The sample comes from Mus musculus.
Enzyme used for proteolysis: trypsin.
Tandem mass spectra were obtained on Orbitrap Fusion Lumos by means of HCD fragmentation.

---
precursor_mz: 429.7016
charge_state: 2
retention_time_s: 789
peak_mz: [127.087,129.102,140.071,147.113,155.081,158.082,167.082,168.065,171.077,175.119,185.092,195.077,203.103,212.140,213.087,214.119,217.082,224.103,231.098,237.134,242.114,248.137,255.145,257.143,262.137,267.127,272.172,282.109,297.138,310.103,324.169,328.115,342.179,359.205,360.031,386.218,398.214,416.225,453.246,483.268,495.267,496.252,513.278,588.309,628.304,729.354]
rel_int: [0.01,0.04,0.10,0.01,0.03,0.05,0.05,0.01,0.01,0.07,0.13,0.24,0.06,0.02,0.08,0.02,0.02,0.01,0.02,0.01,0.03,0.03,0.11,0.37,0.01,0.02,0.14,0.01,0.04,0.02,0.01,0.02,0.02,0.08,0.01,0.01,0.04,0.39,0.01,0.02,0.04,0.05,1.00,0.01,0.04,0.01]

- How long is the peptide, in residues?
  The peptide has 8 residues.

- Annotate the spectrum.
  175.119 y1 +R, 272.172 y2 +P, 359.205 y3 +S, 416.225 y4 +G, 513.278 y5 +P, 257.143 y5++, 628.304 y6 +D, 729.354 y7 +T, 231.098 b2 +ET, 255.145 y2-NH3, 342.179 y3-NH3, 398.214 y4-H2O, 495.267 y5-H2O, 496.252 y5-NH3, 248.137 y5-H2O++, 213.087 b2-H2O, 328.115 b3-H2O, 203.103 a2, 127.087 int. PG-CO, 155.081 int. PG, 167.082 int. SP-H2O, 185.092 int. SP, 217.082 int. TD, 224.103 int. PGS-H2O, 242.114 int. PGS

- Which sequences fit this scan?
  ETDPGSPR, confident

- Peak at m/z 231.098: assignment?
  That peak, m/z 231.098, is b2: the first 2 residues (ET), charge 1+.

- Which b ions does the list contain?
  b2.